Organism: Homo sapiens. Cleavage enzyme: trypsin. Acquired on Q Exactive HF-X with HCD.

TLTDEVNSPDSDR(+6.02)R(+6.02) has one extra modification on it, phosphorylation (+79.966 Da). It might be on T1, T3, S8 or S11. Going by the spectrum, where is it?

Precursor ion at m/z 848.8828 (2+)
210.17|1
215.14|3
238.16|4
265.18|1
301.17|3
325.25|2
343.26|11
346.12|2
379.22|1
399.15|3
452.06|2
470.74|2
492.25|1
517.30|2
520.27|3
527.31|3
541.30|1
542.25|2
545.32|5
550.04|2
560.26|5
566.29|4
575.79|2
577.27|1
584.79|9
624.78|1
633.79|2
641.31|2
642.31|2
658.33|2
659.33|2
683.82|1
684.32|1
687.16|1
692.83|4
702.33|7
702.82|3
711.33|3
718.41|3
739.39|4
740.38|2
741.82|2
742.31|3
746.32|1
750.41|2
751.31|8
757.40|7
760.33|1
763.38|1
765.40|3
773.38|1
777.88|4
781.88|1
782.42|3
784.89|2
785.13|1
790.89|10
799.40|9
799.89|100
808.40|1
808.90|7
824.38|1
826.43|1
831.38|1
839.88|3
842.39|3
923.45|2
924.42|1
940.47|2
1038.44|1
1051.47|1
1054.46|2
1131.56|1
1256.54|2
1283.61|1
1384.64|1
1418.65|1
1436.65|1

S8 fits y4 at 545.32 and y6 at 757.40; the alternative, S11, fails to. The evidence from b5 at 560.26, y10 2+ at 633.79 and b6 at 659.33 fits S8 and not T3. Ion evidence (b2 at 215.14, b5 at 560.26 and y12 2+ at 741.82) fits S8, not T1. The location is S8: TLTDEVNS(+79.97)PDSDR(+6.02)R(+6.02).

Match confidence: very high
Matched peaks: 799.89 -> precursor-H3PO4 2+, 343.26 -> y2, 584.79 -> y10-H3PO4 2+, 757.40 -> y6, 545.32 -> y4, 560.26 -> b5, 739.39 -> y6-H2O, 692.83 -> y12-H3PO4 2+, 842.39 -> b8-H3PO4, 215.14 -> b2, 520.27 -> y9-H3PO4 2+, 839.88 -> precursor-H2O 2+, 527.31 -> y4-H2O, 1256.54 -> b12-H3PO4, 740.38 -> y6-NH3, 542.25 -> b5-H2O, 642.31 -> y11-H3PO4 2+, 325.25 -> y2-H2O, 940.47 -> y8-H3PO4, 1054.46 -> b10-H3PO4, 741.82 -> y12 2+, 633.79 -> y10 2+, 346.12 -> TDE internal, 659.33 -> b6, 641.31 -> b6-H2O, 470.74 -> y8-H3PO4 2+, 1038.44 -> y8, 624.78 -> y10-H2O 2+, 773.38 -> b7, 1384.64 -> y12-H3PO4, 1418.65 -> b13-H3PO4, 577.27 -> PDSDR(+6.02) internal, 826.43 -> y7-H3PO4, 1283.61 -> y11-H3PO4